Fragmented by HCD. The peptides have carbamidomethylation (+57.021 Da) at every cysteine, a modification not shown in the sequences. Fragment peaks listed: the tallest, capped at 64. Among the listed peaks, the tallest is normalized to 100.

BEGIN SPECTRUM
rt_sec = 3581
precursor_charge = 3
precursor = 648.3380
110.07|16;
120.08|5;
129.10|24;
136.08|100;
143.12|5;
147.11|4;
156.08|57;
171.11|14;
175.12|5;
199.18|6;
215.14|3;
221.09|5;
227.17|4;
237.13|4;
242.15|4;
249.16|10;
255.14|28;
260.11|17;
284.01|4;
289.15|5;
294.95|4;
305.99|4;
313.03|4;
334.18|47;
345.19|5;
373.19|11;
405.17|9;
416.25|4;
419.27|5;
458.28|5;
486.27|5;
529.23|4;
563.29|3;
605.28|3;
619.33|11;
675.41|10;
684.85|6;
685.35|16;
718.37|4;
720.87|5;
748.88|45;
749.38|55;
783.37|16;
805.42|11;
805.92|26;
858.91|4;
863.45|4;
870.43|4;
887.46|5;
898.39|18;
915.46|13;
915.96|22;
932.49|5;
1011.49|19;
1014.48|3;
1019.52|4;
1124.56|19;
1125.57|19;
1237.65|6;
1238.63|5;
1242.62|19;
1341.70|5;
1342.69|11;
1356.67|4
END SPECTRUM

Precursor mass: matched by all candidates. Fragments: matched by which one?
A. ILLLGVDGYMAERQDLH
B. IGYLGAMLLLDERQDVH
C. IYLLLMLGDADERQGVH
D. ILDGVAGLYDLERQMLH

B, IGYLGAMLLLDERQDVH.

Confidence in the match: almost certain
Fragment matches:
156.08 y1
255.14 y2
783.37 y6
898.39 y7
1011.49 y8
1124.56 y9
1237.65 y10
619.33 y10^2
684.85 y11^2
748.88 y13^2
805.42 y14^2
915.46 y16^2
171.11 b2
334.18 b3
237.13 y2-H2O
486.27 b5-H2O
143.12 a2
199.18 internal LL-CO
221.09 internal GY
227.17 internal LL
242.15 internal LGA
260.11 internal GAM
373.19 internal LGAM
529.23 internal DERQ
110.07 immonium H
136.08 immonium Y
749.38 y13^2 13C
915.96 y16^2 13C
1125.57 y9 13C